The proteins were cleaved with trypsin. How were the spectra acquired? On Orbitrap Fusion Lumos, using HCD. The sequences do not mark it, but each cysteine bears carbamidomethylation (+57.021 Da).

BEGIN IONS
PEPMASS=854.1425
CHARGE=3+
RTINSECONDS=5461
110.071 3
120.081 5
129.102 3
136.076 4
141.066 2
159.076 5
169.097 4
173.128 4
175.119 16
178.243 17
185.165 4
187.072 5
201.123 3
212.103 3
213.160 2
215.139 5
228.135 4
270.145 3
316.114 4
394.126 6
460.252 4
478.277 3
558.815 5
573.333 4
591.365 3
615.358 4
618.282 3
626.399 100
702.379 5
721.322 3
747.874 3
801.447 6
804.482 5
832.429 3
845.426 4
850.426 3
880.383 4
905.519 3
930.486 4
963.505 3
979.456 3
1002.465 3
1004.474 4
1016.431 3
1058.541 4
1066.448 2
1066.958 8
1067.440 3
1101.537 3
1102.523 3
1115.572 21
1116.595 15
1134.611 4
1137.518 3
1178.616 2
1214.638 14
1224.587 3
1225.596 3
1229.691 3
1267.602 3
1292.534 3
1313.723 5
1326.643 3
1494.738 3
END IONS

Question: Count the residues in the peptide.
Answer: Its length is 24 residues.

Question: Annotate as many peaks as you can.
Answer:
  175.119 y1
  460.252 y4
  573.333 y5
  702.379 y6
  801.447 y7
  930.486 y8
  1058.541 y9
  1115.572 y10
  1214.638 y11
  1313.723 y12
  213.160 b2
  478.277 b4
  591.365 b5
  804.482 b7
  905.519 b8
  558.815 b11-H2O(2+)
  1229.691 b12-H2O
  615.358 b12-H2O(2+)
  185.165 a2
  110.071 imm H

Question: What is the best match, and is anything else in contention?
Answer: IVHQINVTAGTLVVGQEVEIAVDR
Conf.: firm
Competing matches: -

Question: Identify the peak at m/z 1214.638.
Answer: m/z 1214.638 is labelled y11, which refers to the last 11 residues (VGQEVEIAVDR), charge 1+.

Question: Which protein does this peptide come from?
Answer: Alanine--tRNA ligase (alaS, Q2RHZ3), residues 535 to 558 (other genes whose proteins hold it: 1).

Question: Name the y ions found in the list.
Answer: y1, y4, y5, y6, y7, y8, y9, y10, y11 and y12.

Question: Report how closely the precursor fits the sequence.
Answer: That is an error of +1.4 ppm, since the calculated m/z is 854.1413.